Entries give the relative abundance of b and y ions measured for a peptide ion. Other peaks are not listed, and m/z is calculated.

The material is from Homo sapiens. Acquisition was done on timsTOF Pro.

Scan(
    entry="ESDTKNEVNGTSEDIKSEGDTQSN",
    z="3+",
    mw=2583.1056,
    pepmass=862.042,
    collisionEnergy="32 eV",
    mz_values=[1183.017, 449.199, 804.337, 917.919, 982.440, 509.228, 433.157, 483.212, 452.206, 1010.951, 338.151, 564.226, 965.417, 220.093, 1228.039, 348.151, 1118.988, 1184.523, 1262.550, 1078.501, 837.322, 696.300, 955.417, 903.405, 810.355, 1017.448, 621.247, 750.290, 1506.619, 1193.528],
    intensity_values=[999, 751, 705, 685, 679, 673, 640, 633, 607, 594, 581, 561, 561, 542, 503, 450, 444, 444, 444, 424, 411, 353, 340, 333, 307, 307, 287, 222, 144, 131],
    ion=["b22++", "y4", "b7", "b17++", "b18++", "b9++", "b4", "y9++", "b8++", "b19++", "b6++", "y5", "y9", "y2", "y23++", "y3", "b21++", "y22++", "b12", "y10", "y8", "b13++", "y18++", "b8", "b15++", "b9", "y6", "y7", "b14", "y11"]
)

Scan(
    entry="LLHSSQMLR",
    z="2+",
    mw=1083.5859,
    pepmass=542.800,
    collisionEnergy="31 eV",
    mz_values=[721.366, 364.234, 634.334, 858.425, 451.266, 547.302, 419.243, 910.482, 797.397],
    intensity_values=[999, 763, 677, 523, 311, 229, 200, 161, 132],
    ion=["y6", "b3", "y5", "y7", "b4", "y4", "y3", "b8", "b7"]
)

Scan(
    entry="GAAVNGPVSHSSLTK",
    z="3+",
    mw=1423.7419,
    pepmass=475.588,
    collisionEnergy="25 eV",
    mz_values=[563.796, 613.330, 478.264, 858.468, 448.277, 361.245, 535.309, 248.160, 470.236, 506.775, 429.738, 648.849, 955.521, 1126.585, 759.400, 672.367, 1012.542],
    intensity_values=[999, 925, 738, 636, 624, 539, 539, 534, 522, 494, 482, 380, 352, 346, 329, 272, 182],
    ion=["y11++", "y12++", "y9++", "y8", "y4", "y3", "y5", "y2", "b6", "y10++", "y8++", "y13++", "y9", "y11", "y7", "y6", "y10"]
)

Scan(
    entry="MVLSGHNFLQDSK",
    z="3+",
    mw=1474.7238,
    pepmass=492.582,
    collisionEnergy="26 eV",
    mz_values=[623.315, 477.230, 737.383, 566.773, 494.746, 851.426, 988.485, 590.314, 349.172],
    intensity_values=[999, 759, 666, 579, 486, 420, 393, 160, 67],
    ion=["y11++", "y4", "y6", "y10++", "y8++", "y7", "y8", "y5", "y3"]
)

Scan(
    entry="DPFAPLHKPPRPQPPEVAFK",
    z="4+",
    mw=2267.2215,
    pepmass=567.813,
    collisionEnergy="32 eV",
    mz_values=[681.880, 506.777, 294.181, 213.087, 787.435, 464.287, 814.457, 741.404, 365.218, 745.928, 633.354, 1003.536, 919.525, 431.193, 1012.546, 1362.753, 641.329],
    intensity_values=[999, 842, 620, 559, 518, 481, 481, 403, 397, 379, 337, 331, 319, 301, 301, 205, 108],
    ion=["y12++", "y9++", "y2", "b2", "y7", "y4", "y14++", "b13++", "y3", "y13++", "y11++", "b9", "y16++", "b4", "y9", "y12", "b6"]
)

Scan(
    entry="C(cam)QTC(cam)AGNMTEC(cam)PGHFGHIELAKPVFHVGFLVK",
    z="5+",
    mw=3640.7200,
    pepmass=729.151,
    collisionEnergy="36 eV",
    mz_values=[289.096, 946.551, 792.276, 923.317, 1142.672, 799.482, 390.144, 621.212],
    intensity_values=[999, 970, 637, 548, 480, 460, 353, 245],
    ion=["b2", "y8", "b7", "b8", "y10", "y7", "b3", "b5"]
)

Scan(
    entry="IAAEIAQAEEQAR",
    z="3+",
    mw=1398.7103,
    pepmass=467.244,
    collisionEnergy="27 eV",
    mz_values=[374.215, 503.257, 252.132, 703.337, 569.329, 632.300, 831.396, 508.262, 498.292, 902.433, 385.208],
    intensity_values=[999, 768, 759, 694, 684, 527, 481, 453, 426, 333, 102],
    ion=["y3", "y4", "y4++", "y6", "b6", "y5", "y7", "y9++", "b5", "y8", "b4"]
)

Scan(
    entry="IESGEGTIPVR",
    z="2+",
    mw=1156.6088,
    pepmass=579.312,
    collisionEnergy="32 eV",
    mz_values=[371.240, 828.457, 674.299, 787.383, 243.134, 387.187, 983.504, 330.166, 1044.532, 274.187],
    intensity_values=[999, 566, 399, 327, 270, 268, 225, 199, 199, 157],
    ion=["y3", "y8", "b7", "b8", "b2", "b4", "b10", "b3", "y10", "y2"]
)

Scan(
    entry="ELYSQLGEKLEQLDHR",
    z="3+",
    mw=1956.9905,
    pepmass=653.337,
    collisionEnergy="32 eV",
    mz_values=[776.908, 519.788, 669.362, 243.134, 612.820, 312.178, 733.392, 493.229, 858.439, 540.289, 910.474, 1224.633, 668.347, 797.390, 1038.569],
    intensity_values=[999, 793, 735, 702, 570, 553, 462, 446, 438, 380, 347, 256, 190, 165, 165],
    ion=["y13++", "y8++", "y11++", "b2", "y10++", "y2", "y12++", "b4", "y14++", "y4", "y7", "y10", "y5", "y6", "y8"]
)

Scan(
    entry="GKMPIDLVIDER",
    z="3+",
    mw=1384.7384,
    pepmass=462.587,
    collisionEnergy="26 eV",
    mz_values=[419.188, 532.273, 631.341, 304.162, 317.164, 414.217, 642.328, 859.452],
    intensity_values=[999, 983, 619, 571, 563, 516, 436, 87],
    ion=["y3", "y4", "y5", "y2", "b3", "b4", "b6", "y7"]
)

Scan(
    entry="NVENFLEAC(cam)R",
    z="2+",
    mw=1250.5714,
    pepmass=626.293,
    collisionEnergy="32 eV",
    mz_values=[795.382, 535.229, 717.357, 1038.467, 343.161, 648.313, 457.204, 406.187, 909.425, 604.273],
    intensity_values=[999, 887, 723, 611, 572, 545, 480, 421, 388, 118],
    ion=["y6", "y4", "b6", "y8", "b3", "y5", "b4", "y3", "y7", "b5"]
)

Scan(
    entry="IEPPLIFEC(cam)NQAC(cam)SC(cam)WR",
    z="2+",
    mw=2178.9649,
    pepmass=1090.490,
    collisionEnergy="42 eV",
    mz_values=[1081.430, 1241.461, 608.261, 1370.503, 361.198, 768.292, 663.408, 839.329, 340.187, 550.324, 521.229, 1412.688, 810.476, 939.519, 437.239],
    intensity_values=[999, 954, 939, 779, 598, 583, 530, 439, 431, 409, 212, 189, 166, 151, 68],
    ion=["y8", "y9", "y4", "y10", "y2", "y5", "b6", "y6", "b3", "b5", "y3", "b12", "b7", "b8", "b4"]
)

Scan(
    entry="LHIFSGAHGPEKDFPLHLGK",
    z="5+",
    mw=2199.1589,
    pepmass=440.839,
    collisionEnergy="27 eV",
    mz_values=[251.150, 664.414, 527.806, 655.356, 695.349, 511.303, 364.234, 598.335, 454.277, 317.218, 567.361, 926.509],
    intensity_values=[999, 973, 964, 791, 712, 652, 556, 556, 460, 452, 417, 321],
    ion=["b2", "y6", "y9++", "b6", "b13++", "b4", "b3", "b5", "y4", "y3", "y5", "y8"]
)